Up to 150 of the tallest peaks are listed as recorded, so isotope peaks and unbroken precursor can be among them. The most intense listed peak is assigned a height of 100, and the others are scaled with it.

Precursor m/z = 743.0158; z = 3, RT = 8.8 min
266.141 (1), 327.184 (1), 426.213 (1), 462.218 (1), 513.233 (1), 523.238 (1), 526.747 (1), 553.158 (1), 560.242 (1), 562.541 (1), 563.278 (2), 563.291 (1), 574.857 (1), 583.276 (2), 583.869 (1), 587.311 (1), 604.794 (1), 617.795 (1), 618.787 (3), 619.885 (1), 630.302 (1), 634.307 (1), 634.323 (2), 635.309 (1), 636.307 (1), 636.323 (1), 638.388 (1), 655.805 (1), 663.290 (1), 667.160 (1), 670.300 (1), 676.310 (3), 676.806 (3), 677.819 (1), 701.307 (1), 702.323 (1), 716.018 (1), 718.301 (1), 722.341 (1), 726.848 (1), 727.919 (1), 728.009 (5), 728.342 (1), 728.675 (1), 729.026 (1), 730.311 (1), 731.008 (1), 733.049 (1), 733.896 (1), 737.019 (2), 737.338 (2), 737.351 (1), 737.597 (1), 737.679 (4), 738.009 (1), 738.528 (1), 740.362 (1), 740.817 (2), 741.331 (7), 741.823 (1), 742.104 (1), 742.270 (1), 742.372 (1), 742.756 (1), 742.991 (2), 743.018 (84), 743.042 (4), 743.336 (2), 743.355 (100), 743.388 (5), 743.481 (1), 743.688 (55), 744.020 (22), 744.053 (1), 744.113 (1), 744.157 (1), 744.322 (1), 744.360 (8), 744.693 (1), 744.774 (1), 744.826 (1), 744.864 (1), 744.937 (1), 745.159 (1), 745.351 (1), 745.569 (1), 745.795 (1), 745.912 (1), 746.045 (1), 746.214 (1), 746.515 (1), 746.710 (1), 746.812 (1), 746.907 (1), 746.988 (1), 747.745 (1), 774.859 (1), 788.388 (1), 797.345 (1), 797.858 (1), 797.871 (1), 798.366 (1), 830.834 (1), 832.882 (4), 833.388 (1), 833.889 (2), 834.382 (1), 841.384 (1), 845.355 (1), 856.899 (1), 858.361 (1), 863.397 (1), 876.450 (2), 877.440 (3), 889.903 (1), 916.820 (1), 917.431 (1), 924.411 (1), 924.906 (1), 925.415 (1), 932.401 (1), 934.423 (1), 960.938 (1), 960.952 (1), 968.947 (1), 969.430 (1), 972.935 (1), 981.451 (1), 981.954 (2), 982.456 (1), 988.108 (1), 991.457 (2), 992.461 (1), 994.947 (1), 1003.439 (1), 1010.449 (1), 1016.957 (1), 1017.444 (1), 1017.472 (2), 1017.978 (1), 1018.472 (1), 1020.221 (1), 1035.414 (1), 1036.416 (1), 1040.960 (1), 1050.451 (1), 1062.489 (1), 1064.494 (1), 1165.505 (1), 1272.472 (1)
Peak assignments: y6 at 563.278 | y7 +A at 634.323 | y9 +EI at 876.450 | y10 +D at 991.457 | y11 +A at 1062.489 | y15++ at 788.388 | y18++ +EQE at 981.451 | y19++ +A at 1016.957 | b4 at 523.238 | b9 at 1165.505 | b9++ at 583.276 | b10++ +A at 618.787 | b11++ +D at 676.310 | b12++ +E at 740.817 | b13++ +I at 797.345 | b14++ +A at 832.882 | b15++ +N at 889.903 | b17++ +SA at 968.947 | b19++ +SG at 1040.960 | y18-NH3++ at 972.935 | b8-NH3 at 1035.414 | b16-H2O++ at 924.411 | b18-H2O++ at 1003.439 | precursor-H2O+++ at 737.019 | precursor-NH3+++ at 737.338 | precursor+++ at 743.018 | b11++ isotope at 676.806 | precursor-H2O+++ isotope at 737.351 | precursor+++ isotope at 743.355 | precursor+++ 2nd isotope at 743.688 | precursor+++ 3rd isotope at 744.020 | b14++ isotope at 833.388 | b16-H2O++ isotope at 924.906 | b16-H2O++ 2nd isotope at 925.415 | y10 isotope at 992.461 | b8-NH3 isotope at 1036.416
Top hit: [+57.0215]-HAEQERDELADEIANSASGK
ID confidence: possible
Other possibilities: H[+57.0215]AEQERDELADEIANSASGK (unlikely)
Same sequence; the site is what is uncertain.
Neutral mass: 2226.026 Da

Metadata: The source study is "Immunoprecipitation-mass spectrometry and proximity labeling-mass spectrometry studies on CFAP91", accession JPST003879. organism=Mus musculus. The enzyme used for digestion was trypsin.